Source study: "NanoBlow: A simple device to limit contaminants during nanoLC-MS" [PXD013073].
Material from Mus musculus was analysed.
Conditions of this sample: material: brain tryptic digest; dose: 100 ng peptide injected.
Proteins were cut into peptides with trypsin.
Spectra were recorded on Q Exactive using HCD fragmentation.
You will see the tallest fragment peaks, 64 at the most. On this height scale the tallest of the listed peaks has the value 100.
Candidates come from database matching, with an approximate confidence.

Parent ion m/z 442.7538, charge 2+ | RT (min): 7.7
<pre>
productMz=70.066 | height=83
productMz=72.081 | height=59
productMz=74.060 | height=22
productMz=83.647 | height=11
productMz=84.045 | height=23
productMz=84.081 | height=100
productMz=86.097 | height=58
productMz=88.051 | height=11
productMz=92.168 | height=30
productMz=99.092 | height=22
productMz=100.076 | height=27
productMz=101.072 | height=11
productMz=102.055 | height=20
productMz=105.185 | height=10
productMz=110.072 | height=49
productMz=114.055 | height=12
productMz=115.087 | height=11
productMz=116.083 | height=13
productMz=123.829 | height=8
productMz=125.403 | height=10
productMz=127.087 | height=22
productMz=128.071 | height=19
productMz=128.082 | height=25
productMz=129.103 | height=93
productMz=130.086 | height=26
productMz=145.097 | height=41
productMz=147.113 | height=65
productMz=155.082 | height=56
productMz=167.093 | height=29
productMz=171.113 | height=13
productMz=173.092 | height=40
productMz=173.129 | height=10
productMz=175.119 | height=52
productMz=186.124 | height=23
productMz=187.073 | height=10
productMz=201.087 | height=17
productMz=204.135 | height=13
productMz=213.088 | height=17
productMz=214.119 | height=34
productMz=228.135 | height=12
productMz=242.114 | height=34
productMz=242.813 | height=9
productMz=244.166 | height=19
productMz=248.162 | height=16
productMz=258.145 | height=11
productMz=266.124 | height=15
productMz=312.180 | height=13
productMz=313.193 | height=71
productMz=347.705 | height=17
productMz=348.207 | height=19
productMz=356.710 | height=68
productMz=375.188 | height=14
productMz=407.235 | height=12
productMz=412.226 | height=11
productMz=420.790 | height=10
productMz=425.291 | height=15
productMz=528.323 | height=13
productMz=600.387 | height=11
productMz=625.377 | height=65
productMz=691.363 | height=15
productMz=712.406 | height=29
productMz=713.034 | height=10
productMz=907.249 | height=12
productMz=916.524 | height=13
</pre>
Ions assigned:
| m/z | ion |
|---|---|
| 147.11 | y1 +K |
| 244.17 | y2 +P |
| 528.32 | y4 +QR |
| 625.38 | y5 +P |
| 313.19 | y5^2 |
| 712.41 | y6 +S |
| 356.71 | y6^2 |
| 407.24 | y7^2 +T |
| 173.09 | b2 +AT |
| 129.10 | y1-H2O |
| 130.09 | y1-NH3 |
| 347.71 | y6-H2O^2 |
| 155.08 | b2-H2O |
| 242.11 | b3-H2O |
| 145.10 | a2 |
| 70.07 | imm P |
| 74.06 | imm T |
| 84.05 | imm Q-NH3 |
| 84.08 | imm K-NH3 |
| 101.07 | imm Q |
Peptide: ATSPQRPK
Posterior probability: 98%
Modified residues: none; Molecular formula: C37H65N13O12; Calculated monoisotopic mass: 883.4876 Da; Precursor mass error: +6.2 ppm; Bonds covered: 6 of 7; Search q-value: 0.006; Protein: Myelin-associated oligodendrocyte basic protein (Mobp, Q9D2P8); Residues: 72-79